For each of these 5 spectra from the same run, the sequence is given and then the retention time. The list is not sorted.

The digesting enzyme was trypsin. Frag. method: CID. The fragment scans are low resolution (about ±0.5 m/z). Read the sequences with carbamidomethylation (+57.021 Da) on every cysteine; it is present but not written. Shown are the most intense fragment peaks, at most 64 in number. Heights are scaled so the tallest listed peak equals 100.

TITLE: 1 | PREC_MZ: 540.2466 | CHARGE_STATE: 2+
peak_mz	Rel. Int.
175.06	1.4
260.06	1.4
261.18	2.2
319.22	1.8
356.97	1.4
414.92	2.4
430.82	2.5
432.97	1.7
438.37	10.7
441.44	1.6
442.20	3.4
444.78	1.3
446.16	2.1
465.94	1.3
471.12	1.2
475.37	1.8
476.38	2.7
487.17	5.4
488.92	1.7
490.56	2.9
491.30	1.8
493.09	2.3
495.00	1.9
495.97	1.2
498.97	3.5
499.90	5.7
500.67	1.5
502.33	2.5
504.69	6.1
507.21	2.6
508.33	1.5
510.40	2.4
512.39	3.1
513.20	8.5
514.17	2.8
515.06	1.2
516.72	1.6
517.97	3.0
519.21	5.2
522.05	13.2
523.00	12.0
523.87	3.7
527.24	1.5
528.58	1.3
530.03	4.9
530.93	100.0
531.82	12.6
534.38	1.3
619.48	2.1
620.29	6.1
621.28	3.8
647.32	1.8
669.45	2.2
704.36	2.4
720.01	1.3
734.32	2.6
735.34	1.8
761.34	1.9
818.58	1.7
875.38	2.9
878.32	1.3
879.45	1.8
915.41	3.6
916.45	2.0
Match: GFGGGGGAGGGGGSK (99%)
Peak annotations:
  530.93 precursor-H2O^2
  438.37 y(13)^2
  519.21 y(7)
  915.41 b(14)-H2O
  875.38 y(13)
  916.45 b(14)-H2O+i
RT (min): 12.2

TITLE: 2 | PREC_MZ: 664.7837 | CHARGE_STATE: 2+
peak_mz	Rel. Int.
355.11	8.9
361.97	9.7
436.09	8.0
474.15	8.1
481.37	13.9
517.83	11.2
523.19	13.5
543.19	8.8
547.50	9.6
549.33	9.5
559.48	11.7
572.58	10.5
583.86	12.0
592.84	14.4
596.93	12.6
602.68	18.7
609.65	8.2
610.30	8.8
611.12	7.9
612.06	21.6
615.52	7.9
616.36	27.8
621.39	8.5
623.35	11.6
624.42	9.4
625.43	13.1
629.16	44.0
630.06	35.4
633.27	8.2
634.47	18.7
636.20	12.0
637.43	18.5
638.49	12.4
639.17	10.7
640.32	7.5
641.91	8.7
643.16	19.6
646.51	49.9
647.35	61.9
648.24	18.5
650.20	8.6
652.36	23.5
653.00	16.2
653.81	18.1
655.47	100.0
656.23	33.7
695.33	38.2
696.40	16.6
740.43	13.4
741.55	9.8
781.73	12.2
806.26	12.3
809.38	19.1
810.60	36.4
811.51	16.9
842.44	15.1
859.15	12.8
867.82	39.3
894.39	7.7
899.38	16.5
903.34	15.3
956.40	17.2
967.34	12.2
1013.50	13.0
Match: SGGGGGGGFGDSGFGR (99%)
Peak annotations:
  655.47 precursor-H2O^2
  695.33 y(7)
  956.40 y(10)
  696.40 y(7)+i
  899.38 y(9)
  842.44 y(8)
  523.19 y(5)
  1013.50 y(11)
  806.26 b(11)
  355.11 b(6)-H2O
  621.39 y(15)^2 or y(6)-NH3
  436.09 y(4)
RT (min): 35.6

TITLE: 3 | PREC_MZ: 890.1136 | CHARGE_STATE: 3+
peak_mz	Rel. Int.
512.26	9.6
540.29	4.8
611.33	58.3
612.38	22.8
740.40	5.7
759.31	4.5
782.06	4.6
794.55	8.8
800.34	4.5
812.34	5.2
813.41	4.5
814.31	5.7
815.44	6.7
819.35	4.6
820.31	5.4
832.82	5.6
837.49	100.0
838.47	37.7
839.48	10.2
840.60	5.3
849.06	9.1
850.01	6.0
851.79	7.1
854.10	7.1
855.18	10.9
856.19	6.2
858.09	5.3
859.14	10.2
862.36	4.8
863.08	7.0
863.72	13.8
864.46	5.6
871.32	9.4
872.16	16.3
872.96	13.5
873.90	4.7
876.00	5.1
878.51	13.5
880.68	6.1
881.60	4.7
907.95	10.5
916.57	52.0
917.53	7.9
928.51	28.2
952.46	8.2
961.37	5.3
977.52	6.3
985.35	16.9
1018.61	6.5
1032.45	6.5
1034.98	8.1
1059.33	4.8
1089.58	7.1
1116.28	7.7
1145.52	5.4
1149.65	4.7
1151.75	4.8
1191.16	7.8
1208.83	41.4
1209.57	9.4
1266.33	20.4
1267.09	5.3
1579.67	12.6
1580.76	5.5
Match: HDGQNYVFALLTGYHDPPAGVQIR (99%)
Peak annotations:
  837.49 y(8)
  611.33 b(16)^3
  916.57 b(16)^2
  1208.83 y(22)^2
  838.47 y(8)+i
  1266.33 y(23)^2
  1579.67 b(14)
  859.14 b(15)^2
  794.55 b(22)^3
  952.46 y(9)
  1191.16 b(22)^2
  1116.28 y(20)^2
  1089.58 y(10)
  1032.45 b(9)
  977.52 y(18)^2
  814.31 b(7)
  740.40 y(7)
  1580.76 b(14)+i
  1145.52 b(10)
  961.37 b(8)
  1059.33 y(19)^2
RT (min): 71.0

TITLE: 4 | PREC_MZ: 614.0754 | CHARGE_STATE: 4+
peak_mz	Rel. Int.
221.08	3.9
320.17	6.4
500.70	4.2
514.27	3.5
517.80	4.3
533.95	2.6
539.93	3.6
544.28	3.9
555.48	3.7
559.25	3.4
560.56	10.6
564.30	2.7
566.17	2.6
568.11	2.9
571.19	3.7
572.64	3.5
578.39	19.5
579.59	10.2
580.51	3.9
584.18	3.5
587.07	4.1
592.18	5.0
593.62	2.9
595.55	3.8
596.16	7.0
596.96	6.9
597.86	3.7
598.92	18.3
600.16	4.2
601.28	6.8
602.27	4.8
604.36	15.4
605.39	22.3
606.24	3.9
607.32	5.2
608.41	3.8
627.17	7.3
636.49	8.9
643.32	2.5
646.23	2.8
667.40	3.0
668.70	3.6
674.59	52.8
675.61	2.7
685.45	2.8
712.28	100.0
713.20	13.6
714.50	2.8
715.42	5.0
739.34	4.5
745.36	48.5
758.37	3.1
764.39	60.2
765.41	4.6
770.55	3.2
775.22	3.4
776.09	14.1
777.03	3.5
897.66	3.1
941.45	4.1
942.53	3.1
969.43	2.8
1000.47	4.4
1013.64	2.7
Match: YGVINLDKPSNPSSHEVVAWIK (99%)
Peak annotations:
  712.28 y(19)^3
  764.39 y(21)^3
  674.59 y(18)^3
  745.36 y(20)^3
  578.39 y(10)^2
  598.92 y(16)^3
  776.09 y(14)^2
  560.56 y(15)^3
  636.49 y(17)^3
  320.17 b(3)
  715.42 y(6)
  1000.47 b(9)
  221.08 b(2)
RT (min): 57.2

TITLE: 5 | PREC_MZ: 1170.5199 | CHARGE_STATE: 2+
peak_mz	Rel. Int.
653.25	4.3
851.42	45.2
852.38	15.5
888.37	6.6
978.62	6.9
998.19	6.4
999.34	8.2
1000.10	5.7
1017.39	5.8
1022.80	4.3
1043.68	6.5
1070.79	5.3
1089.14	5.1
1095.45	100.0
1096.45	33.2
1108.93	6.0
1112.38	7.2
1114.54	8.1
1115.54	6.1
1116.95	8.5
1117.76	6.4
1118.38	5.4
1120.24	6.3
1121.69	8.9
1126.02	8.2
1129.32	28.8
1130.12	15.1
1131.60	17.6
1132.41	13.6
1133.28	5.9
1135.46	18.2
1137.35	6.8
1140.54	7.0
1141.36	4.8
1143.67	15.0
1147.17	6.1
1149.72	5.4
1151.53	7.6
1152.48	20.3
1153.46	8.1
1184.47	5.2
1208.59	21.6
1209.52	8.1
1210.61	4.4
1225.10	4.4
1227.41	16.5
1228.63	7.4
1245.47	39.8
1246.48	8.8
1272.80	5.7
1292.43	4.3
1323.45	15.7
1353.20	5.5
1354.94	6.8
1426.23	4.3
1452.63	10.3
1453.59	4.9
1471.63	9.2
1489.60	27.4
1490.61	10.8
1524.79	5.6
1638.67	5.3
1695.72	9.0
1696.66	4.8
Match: GVDIMEGDAEDLPFPTDTFDR (99%)
Peak annotations:
  1095.45 y(9)
  851.42 y(7)
  1245.47 b(12)
  1096.45 y(9)+i
  1489.60 b(14)
  1208.59 y(10)
  1227.41 b(12)-H2O
  1323.45 y(11)
  852.38 y(7)+i
  1490.61 b(14)+i
  1452.63 y(12)
  1471.63 b(14)-H2O
  1695.72 y(15)
  1246.48 b(12)+i
  999.34 b(10)-H2O
  1209.52 y(10)+i
  978.62 y(17)^2
  888.37 b(9)
  1017.39 b(10)
  1638.67 y(14)
  1453.59 y(12)+i
  1696.66 y(15)+i
  653.25 y(5)
RT (min): 80.7